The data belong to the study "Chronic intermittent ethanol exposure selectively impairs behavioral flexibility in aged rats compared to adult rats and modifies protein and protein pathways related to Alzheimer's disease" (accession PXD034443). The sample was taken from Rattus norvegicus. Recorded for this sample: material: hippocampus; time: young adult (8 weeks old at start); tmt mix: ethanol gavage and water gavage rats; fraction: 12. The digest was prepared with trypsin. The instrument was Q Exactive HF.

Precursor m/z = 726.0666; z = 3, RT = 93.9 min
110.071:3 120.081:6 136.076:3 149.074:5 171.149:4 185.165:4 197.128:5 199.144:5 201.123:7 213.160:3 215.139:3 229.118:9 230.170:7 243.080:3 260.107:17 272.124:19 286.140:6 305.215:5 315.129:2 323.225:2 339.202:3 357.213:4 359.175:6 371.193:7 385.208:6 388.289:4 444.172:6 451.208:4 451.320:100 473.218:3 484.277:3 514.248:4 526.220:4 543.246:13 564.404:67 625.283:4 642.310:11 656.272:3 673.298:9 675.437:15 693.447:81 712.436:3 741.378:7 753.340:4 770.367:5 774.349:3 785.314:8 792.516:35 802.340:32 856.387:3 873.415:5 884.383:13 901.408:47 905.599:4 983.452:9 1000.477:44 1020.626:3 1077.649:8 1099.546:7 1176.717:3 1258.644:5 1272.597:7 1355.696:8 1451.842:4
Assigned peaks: {"y1": 451.320, "y2": 564.404, "y3": 693.447, "y4": 792.516, "y5": 905.599, "y6": 1020.626, "y7": 1077.649, "y8": 1176.717, "b2": 260.107, "b3": 359.175, "b4": 473.218, "b6": 673.298, "b7": 802.340, "b8": 901.408, "b9": 1000.477, "b10": 1099.546, "y3-18": 675.437, "b2-17": 243.080, "b6-17": 656.272, "b7-17": 785.314, "b8-17": 884.383, "b9-17": 983.452, "a7": 774.349, "a8": 873.415, "internal VV-28": 171.149, "internal LV-28": 185.165, "internal VV": 199.144, "internal EV-28": 201.123, "internal LV": 213.160, "internal EV": 229.118, "internal VGD": 272.124, "internal GDL": 286.140, "internal NAE": 315.129, "internal VVGD": 371.193, "internal VGDL": 385.208, "internal NAEE": 444.172, "intact tag": 305.215}
Assignment: MQVNAEEVVVGDLVEIK(+304.21)
Estimated probability: 0.99
Modifications: a TMTpro tag on K17; Elemental formula: C89[13C]7H163N21[15N]2O31S; Calculated monoisotopic mass: 2175.1782 Da; Error: -0.1 ppm; Species: Rattus norvegicus; Measured neutral mass: 2175.178 Da; Order not fixed by the main ion series: M1-Q2, A5-E6